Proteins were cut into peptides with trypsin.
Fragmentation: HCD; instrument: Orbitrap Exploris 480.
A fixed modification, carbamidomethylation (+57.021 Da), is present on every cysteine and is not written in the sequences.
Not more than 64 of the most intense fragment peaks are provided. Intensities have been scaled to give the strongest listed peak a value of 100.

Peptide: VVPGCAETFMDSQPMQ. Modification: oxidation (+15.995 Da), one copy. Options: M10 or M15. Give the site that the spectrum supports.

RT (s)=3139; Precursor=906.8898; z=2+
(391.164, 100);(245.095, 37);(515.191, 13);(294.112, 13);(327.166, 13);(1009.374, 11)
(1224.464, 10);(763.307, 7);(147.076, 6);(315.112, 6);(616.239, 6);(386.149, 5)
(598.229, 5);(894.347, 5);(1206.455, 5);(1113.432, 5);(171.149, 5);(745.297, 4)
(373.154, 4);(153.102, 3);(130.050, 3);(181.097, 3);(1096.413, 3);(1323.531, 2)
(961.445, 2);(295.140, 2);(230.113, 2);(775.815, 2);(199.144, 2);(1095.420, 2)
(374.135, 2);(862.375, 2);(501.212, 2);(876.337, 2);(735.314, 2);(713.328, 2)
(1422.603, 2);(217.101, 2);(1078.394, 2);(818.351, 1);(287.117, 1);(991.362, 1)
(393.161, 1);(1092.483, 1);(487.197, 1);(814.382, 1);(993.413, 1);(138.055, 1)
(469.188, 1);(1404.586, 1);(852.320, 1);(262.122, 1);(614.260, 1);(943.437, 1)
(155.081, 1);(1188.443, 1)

The observation of y2 at 294.112, y3 at 391.164 and b13 at 1422.603 is consistent with M15 and inconsistent with M10. site: M15 | peptide: VVPGCAETFMDSQPM(ox)Q.

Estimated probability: 90%
Peak labels: 147.08 is y1 +Q, 294.11 is y2 +M(ox), 391.16 is y3 +P, 852.32 is y7, 199.14 is b2 +VV, 713.33 is b7, 814.38 is b8 +T, 961.45 is b9 +F, 1092.48 is b10 +M, 1422.60 is b13 +DSQ, 130.05 is y1-NH3, 230.11 is y2-CH4SO, 327.17 is y3-CH4SO, 373.15 is y3-H2O, 374.14 is y3-NH3, 501.21 is y4-H2O, 943.44 is b9-H2O, 1404.59 is b13-H2O, 171.15 is a2, 155.08 is int. PG, 217.10 is int. PM(ox)-CO, 245.10 is int. PM(ox), 315.11 is int. PGC, 386.15 is int. PGCA, 515.19 is int. PGCAE, 616.24 is int. PGCAET